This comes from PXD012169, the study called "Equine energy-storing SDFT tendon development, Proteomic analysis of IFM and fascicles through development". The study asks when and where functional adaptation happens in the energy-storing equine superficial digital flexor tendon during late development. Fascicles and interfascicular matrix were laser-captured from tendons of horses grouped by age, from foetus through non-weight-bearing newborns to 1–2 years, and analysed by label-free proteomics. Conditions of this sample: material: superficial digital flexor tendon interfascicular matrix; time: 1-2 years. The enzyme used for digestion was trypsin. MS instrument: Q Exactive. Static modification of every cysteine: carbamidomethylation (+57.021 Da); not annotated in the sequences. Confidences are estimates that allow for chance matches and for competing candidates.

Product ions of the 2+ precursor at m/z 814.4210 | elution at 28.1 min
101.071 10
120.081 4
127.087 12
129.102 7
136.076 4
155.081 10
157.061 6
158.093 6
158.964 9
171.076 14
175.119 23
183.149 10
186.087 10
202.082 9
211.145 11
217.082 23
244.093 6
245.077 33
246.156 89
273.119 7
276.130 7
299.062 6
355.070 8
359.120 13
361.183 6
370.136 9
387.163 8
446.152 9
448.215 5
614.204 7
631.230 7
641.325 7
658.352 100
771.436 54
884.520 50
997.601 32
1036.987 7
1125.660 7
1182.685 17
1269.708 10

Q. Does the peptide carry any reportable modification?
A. No, none.

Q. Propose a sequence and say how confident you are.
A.
  DENSGQLLLPLSDAR (prob. 99%)

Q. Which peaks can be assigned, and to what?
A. {"658.35": "y6", "246.16": "y2", "771.44": "y7", "884.52": "y8", "245.08": "b2", "997.60": "y9", "217.08": "a2", "175.12": "y1", "1182.69": "y11", "359.12": "b3", "211.15": "LP internal", "183.15": "LP-28 internal", "1269.71": "y12", "186.09": "GQ internal", "101.07": "immonium Q", "202.08": "NS internal", "446.15": "b4", "387.16": "NSGQ internal", "641.33": "y6-17", "1125.66": "y10", "273.12": "SGQ internal", "614.20": "b6-17", "631.23": "b6", "361.18": "y3", "244.09": "EN internal", "158.09": "y1-17", "448.22": "y4"}

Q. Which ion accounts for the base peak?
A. What appears at m/z 658.352 is y6, namely the last 6 residues (PLSDAR), charge 1+.

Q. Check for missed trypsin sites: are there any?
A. There are none.